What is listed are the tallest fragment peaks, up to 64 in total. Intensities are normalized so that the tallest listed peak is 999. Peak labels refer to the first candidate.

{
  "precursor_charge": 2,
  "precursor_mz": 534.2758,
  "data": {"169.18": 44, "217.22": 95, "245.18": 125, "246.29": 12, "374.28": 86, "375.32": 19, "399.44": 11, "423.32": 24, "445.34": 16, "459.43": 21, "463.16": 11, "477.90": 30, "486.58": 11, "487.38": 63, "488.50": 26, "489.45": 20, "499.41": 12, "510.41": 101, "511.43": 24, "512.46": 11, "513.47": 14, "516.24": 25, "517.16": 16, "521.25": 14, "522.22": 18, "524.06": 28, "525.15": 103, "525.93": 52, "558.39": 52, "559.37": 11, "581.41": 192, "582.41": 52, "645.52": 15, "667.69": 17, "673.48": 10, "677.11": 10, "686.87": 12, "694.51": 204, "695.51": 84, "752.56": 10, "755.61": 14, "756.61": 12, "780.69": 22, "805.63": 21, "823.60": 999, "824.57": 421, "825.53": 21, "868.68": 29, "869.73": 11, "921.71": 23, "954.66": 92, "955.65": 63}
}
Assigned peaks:
y3: 423.32
y4: 510.41
y5: 581.41
y6: 694.51
y7: 823.60
y8: 954.66
y8++: 477.90
b2: 245.18
b3: 374.28
b4: 487.38
b5: 558.39
b8: 921.71
y7-H2O: 805.63
a2: 217.22
a4: 459.43
precursor-H2O++: 525.15
b3 iso1: 375.32
b4 iso1: 488.50
y4 iso1: 511.43
b5 iso1: 559.37
y5 iso1: 582.41
y6 iso1: 695.51
y7 iso1: 824.57
y8 iso1: 955.65
Putative peptide: IMEIASFEK
Est. probability: 0.99
PTMs: none | Molecular formula: C48H78N10O15S | Calculated monoisotopic mass: 1066.5369 Da | Explained intensity: 85% | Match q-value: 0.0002 | From protein: Large ribosomal subunit protein eL22 (SELMODRAFT_270704, D8RB37) | Residues: 34-42 | Order not fixed by the main ion series: F7-E8

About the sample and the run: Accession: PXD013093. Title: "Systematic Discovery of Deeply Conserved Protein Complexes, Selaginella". The sample was taken from Selaginella moellendorffii. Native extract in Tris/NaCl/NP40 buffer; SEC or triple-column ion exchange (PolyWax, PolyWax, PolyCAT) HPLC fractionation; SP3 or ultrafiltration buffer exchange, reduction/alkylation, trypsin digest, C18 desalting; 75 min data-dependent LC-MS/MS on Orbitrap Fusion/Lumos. Conditions of this sample: run type: fraction series; material: green tissue; extract: native protein extract, size exclusion chromatography; fraction: SEC fraction 06. The proteins were cleaved with trypsin. Measurements were performed with Orbitrap Fusion Lumos as the instrument. Expect fragment mass errors of up to 0.5 m/z.